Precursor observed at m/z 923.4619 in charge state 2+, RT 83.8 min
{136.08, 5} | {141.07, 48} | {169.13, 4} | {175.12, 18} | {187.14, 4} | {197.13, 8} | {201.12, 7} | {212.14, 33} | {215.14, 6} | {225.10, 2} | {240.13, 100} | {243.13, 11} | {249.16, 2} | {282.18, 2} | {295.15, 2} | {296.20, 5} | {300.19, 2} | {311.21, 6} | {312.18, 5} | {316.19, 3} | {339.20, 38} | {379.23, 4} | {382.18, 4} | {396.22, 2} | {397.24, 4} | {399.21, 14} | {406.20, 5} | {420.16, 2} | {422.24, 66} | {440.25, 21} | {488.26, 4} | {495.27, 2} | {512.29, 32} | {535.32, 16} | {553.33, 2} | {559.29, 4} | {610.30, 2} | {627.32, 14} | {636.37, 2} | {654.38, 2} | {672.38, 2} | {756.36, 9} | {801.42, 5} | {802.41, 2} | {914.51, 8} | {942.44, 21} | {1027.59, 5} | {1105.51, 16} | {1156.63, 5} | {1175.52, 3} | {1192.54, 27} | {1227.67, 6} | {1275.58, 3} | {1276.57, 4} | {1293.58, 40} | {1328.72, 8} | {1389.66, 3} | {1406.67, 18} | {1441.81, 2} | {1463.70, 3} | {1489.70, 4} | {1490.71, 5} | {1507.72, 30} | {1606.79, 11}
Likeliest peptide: (+43.01)-PVVTLTSYWEDISHR (0.99)
Modifications: carbamylation on the N-terminus | Explained intensity: 87% | Backbone bonds with an ion: 14 of 14 | Observed mass: 1844.909 Da
Peaks accounted for:
{136.08, 5} = Y immonium | {141.07, 48} = b(1) | {169.13, 4} = none | {175.12, 18} = y(1) | {187.14, 4} = int TL-28 | {197.13, 8} = int TL-18 | {201.12, 7} = int VT | {212.14, 33} = a(2) | {215.14, 6} = int TL | {225.10, 2} = int SH | {240.13, 100} = b(2) | {243.13, 11} = none | {249.16, 2} = none | {282.18, 2} = int VVT-18 | {295.15, 2} = y(2)-17 | {296.20, 5} = none | {300.19, 2} = int VVT | {311.21, 6} = a(3) | {312.18, 5} = y(2) | {316.19, 3} = int TLT | {339.20, 38} = b(3) | {379.23, 4} = none | {382.18, 4} = y(3)-17 | {396.22, 2} = none | {397.24, 4} = none | {399.21, 14} = y(3) | {406.20, 5} = none | {420.16, 2} = none | {422.24, 66} = b(4)-18 | {440.25, 21} = b(4) | {488.26, 4} = none | {495.27, 2} = y(4)-17 | {512.29, 32} = y(4) | {535.32, 16} = b(5)-18 | {553.33, 2} = b(5) | {559.29, 4} = none | {610.30, 2} = y(5)-17 | {627.32, 14} = y(5) | {636.37, 2} = b(6)-18 | {654.38, 2} = b(6) | {672.38, 2} = none | {756.36, 9} = y(6) | {801.42, 5} = none | {802.41, 2} = none | {914.51, 8} = none | {942.44, 21} = y(7) | {1027.59, 5} = none | {1105.51, 16} = y(8) | {1156.63, 5} = none | {1175.52, 3} = y(9)-17 | {1192.54, 27} = y(9) | {1227.67, 6} = none | {1275.58, 3} = y(10)-18 | {1276.57, 4} = none | {1293.58, 40} = y(10) | {1328.72, 8} = none | {1389.66, 3} = none | {1406.67, 18} = y(11) | {1441.81, 2} = none | {1463.70, 3} = none | {1489.70, 4} = y(12)-18 | {1490.71, 5} = y(12)-18 iso1 | {1507.72, 30} = y(12) | {1606.79, 11} = y(13)

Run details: The origin of the sample is Homo sapiens. Sample details: clinical group: histologically normal; time: adult; material: monocytes; extract: basic reversed-phase peptide fractionation; method: basic reversed-phase fractionation, LTQ Orbitrap Elite; fraction: 04. enzyme=trypsin. Peptide fragmentation: HCD.